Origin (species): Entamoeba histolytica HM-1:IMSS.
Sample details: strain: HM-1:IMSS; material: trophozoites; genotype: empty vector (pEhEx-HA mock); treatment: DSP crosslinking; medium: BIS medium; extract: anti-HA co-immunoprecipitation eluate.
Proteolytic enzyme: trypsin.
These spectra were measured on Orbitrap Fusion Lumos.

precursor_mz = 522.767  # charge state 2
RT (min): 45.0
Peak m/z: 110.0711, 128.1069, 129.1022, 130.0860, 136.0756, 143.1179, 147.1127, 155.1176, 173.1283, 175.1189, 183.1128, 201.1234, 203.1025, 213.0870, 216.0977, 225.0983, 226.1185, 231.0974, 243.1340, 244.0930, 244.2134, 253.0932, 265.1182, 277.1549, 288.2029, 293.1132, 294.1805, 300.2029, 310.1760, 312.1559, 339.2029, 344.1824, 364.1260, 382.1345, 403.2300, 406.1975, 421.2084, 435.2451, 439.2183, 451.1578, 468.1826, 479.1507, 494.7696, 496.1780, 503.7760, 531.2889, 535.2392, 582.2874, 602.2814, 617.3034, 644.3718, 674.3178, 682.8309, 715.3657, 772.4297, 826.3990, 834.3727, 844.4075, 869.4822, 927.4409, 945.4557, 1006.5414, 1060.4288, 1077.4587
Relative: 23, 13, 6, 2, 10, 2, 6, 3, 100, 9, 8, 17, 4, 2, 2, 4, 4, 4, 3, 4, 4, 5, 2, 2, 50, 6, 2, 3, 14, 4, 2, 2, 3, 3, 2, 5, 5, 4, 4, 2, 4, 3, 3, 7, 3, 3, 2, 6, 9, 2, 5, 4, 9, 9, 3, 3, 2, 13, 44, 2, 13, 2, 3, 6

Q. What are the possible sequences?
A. VTELYEYK (high, 99%)

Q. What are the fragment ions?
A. y1-H2O (129.10), y1-NH3 (130.09), imm(Y) (136.08), y1 (147.11), a2 (173.13), b2-H2O (183.11), b2 (201.12), int(TE-CO) (203.10), int(TE-H2O) (213.09), int(TE) (231.10), int(EL) (243.13), int(YE-CO) (265.12), int(LY) (277.15), int(YE) (293.11), y2 (310.18), b3-H2O (312.16), int(TEL) (344.18), int(ELY) (406.20), y3-H2O (421.21), y3 (439.22), int(ELYE) (535.24), y4 (602.28), y5 (715.37), y6-H2O (826.40), y6 (844.41), y7-H2O (927.44), y7 (945.46)
Another precursor seems to contribute: SLNEDHPQLQDIR, 3+, precursor 522.26. Ions: y1 (175.12), y2 (288.20), y3 (403.23), y4 (531.29), y5 (644.37), y6 (772.43), y7 (869.48), y8 (1006.54)